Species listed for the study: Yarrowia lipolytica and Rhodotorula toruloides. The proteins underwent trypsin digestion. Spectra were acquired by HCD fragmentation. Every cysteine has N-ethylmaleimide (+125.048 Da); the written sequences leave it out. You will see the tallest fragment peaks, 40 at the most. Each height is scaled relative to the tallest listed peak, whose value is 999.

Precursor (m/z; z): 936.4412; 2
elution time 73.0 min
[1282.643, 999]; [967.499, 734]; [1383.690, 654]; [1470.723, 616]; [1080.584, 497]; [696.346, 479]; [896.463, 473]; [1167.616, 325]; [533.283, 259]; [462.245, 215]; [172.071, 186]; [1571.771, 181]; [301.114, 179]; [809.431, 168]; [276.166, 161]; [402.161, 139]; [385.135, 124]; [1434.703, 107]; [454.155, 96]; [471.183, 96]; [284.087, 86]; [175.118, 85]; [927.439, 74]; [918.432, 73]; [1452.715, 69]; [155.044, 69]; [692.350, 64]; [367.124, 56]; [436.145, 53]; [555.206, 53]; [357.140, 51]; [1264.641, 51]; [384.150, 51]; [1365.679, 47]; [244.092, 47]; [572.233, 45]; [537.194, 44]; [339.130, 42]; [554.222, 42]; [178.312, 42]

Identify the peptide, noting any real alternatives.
{"GNETSTN[Deamidated]SIASIYAWTR": "99%"}

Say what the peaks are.
y1 at 175.118, y2 at 276.166, y3 at 462.245, y4 at 533.283, y5 at 696.346, y6 at 809.431, y7 at 896.463, y8 at 967.499, y9 at 1080.584, y10 at 1167.616, y11 at 1282.643, y12 at 1383.690, y12 2+ at 692.350, y13 at 1470.723, y14 at 1571.771, b2 at 172.071, b3 at 301.114, b4 at 402.161, y11-H2O at 1264.641, y12-H2O at 1365.679, y13-H2O at 1452.715, b2-NH3 at 155.044, b3-NH3 at 284.087, b4-H2O at 384.150, b4-NH3 at 385.135, b5-H2O at 471.183, b6-H2O at 572.233, parent-H2O 2+ at 927.439, int(NE) at 244.092

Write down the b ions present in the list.
b2, b3 and b4.